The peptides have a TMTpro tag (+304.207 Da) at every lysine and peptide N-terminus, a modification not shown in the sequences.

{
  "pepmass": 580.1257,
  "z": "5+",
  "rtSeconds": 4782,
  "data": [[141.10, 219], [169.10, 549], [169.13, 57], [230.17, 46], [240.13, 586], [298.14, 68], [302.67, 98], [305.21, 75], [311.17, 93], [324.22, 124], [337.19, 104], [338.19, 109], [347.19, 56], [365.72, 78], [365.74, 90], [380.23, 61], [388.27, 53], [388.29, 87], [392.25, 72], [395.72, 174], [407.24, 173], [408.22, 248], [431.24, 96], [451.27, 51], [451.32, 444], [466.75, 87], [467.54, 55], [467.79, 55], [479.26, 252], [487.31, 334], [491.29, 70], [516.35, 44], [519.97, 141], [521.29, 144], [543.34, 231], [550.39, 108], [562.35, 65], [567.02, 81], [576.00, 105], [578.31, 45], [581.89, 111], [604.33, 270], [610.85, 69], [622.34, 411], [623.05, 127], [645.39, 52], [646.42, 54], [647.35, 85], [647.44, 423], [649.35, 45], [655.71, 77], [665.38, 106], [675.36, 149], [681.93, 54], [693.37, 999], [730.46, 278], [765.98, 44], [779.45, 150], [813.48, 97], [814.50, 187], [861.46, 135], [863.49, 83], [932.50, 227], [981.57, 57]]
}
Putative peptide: SETAPAAPAAPAPAEKT[Phospho]PVK (99%)
Mods: phosphorylation on T17; Formula: C108[13C]21H214N25[15N]6O40P; Calculated monoisotopic mass: 2895.5929 Da; Precursor mass error: -0.3 ppm; Explained intensity: 73%; Bonds covered: 11 of 19; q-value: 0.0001; Neutral mass: 2895.592 Da
Marked peaks: int AP-CO at 141.10 | int AP at 169.10 | int APA at 240.13 | int PAE at 298.14 | whole tag at 305.21 | int APAA at 311.17 | y3++ at 324.22 | int PAAP at 337.19 | y4-H3PO4++ at 365.74 | b1+ at 392.25 | int PAAPA at 408.22 | y1+ at 451.32 | int PAAPAA at 479.26 | y8+++ at 519.97 | b2+ at 521.29 | y2+ at 550.39 | int EK at 562.35 | y10+++ at 576.00 | y5-H3PO4++ at 581.89 | b3-H2O+ at 604.33 | b3+ at 622.34 | y6-H3PO4++ at 646.42 | y3+ at 647.44 | y13+++ at 655.71 | a4+ at 665.38 | b4-H2O+ at 675.36 | y7-H3PO4++ at 681.93 | b4+ at 693.37 | y8-H3PO4++ at 730.46 | y9-H3PO4++ at 765.98 | y8++ at 779.45 | y10-H3PO4++ at 814.50 | b6+ at 861.46 | y10++ at 863.49 | b7+ at 932.50

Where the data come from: Sample conditions: fraction: 1. The peptides come from proteins digested with trypsin. Fragmentation: HCD.